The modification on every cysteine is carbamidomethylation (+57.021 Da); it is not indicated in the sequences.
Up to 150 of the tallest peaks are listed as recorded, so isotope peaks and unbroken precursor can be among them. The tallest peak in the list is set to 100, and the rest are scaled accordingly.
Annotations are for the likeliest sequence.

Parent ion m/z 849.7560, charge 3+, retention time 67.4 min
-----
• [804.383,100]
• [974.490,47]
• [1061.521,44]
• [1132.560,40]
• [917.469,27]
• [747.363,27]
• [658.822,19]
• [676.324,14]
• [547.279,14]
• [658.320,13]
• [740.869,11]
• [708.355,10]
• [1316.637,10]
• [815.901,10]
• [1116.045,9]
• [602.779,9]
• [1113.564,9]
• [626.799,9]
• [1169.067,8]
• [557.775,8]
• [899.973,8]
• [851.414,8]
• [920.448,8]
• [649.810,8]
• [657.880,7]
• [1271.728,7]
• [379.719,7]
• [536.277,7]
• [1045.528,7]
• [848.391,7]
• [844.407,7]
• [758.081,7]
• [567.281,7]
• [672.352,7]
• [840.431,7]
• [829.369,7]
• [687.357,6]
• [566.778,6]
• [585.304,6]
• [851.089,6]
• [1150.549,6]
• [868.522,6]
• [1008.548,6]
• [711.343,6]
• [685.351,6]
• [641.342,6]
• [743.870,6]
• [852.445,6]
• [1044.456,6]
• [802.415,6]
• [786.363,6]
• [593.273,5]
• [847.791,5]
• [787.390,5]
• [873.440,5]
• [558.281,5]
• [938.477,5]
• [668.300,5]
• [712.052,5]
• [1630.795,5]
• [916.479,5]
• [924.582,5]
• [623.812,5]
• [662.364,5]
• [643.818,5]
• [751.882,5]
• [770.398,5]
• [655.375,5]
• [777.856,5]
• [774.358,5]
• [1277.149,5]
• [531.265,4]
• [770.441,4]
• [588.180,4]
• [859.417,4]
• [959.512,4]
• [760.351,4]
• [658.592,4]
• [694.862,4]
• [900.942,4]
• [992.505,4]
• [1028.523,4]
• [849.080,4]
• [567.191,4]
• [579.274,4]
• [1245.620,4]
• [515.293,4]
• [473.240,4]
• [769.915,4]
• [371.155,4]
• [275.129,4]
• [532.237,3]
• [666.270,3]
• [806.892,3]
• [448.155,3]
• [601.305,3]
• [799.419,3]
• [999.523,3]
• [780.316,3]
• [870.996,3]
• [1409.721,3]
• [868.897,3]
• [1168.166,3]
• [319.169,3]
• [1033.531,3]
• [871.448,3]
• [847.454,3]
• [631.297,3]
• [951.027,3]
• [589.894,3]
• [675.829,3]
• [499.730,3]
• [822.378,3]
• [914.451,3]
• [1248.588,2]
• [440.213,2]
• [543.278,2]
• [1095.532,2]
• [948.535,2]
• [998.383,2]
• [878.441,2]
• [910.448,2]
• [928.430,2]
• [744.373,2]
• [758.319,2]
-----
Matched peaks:
319.169	y3
531.265	y11++
547.279	y5
557.775	y12-H2O++
558.281	y12-H2O++ M+1
566.778	y12++
567.281	y12++ M+1
649.810	b12-H2O++
658.320	y6-H2O
658.822	b12++
672.352	b6
676.324	y6
708.355	b13++
743.870	b14++
744.373	b14++ M+1
747.363	y7
751.882	y16++
786.363	b7-NH3
787.390	b15++
804.383	y8
806.892	b16-H2O++
815.901	b16++
900.942	b18++
916.479	b8
917.469	y9
974.490	y10
1045.528	b9
1061.521	y11
1132.560	y12
1245.620	b11
1316.637	b12
1630.795	b16
Top hit: DKLDLSMLEAEAVASGLGAEDLGSR
Match confidence: very high
Formula: C106H179N29O41S
Backbone bonds with an ion: 14 of 24
Species: Arabidopsis thaliana
Neutral mass: 2546.246 Da
Residues whose order the peaks leave open: D1-S6, M7-L8, A10-E11, D21-L22, G23-R25

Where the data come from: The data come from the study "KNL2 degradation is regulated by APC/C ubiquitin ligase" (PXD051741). Biological source: Arabidopsis thaliana. Sample details: extract: IgG bead affinity purification, in-gel tryptic digest. The sample was digested using trypsin. The instrument used was maXis.